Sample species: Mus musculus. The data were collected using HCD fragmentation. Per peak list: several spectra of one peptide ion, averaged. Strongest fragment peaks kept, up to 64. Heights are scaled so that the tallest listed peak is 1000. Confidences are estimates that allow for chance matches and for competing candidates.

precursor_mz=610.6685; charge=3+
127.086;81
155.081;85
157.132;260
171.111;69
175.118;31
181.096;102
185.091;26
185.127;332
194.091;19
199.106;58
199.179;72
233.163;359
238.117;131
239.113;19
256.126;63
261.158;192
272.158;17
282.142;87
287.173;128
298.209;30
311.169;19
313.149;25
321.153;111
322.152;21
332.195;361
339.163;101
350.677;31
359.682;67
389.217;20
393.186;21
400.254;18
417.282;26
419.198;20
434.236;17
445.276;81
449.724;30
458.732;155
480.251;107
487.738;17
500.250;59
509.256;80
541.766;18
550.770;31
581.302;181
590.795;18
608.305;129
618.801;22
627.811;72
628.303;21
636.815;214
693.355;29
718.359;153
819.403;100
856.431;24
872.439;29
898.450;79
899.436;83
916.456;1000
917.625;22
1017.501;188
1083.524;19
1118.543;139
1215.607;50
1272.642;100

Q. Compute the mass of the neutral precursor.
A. Subtract 1.00728 from the m/z and multiply the result by 3: 1828.984 Da.

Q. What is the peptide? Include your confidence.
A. ALFIIGPTTPTHTGTFR [near certain, 99%]

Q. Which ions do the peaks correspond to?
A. internal GP-CO (127.09), internal GP (155.08), a(2) (157.13), internal IG (171.11), y(1) (175.12), internal PT-H2O (181.10), b(2) (185.13), internal PT (199.11), internal LF-CO (233.16), internal GPT-H2O (238.12), internal TH (239.11), internal GPT (256.13), internal LF (261.16), b(3) (332.20), y(6)-H2O++ (350.68), y(6)++ (359.68), a(4) (417.28), b(4) (445.28), y(8)-H2O++ (449.72), y(8)++ (458.73), y(4) (480.25), y(9)-H2O++ (500.25), y(9)++ (509.26), y(10)-H2O++ (550.77), y(5) (581.30), y(11)++ (608.31), y(12)-H2O++ (627.81), y(12)-NH3++ (628.30), y(12)++ (636.82), y(13)++ (693.36), y(6) (718.36), y(7) (819.40), y(8)-H2O (898.45), y(8)-NH3 (899.44), y(8) (916.46), y(9) (1017.50), y(10) (1118.54), y(11) (1215.61)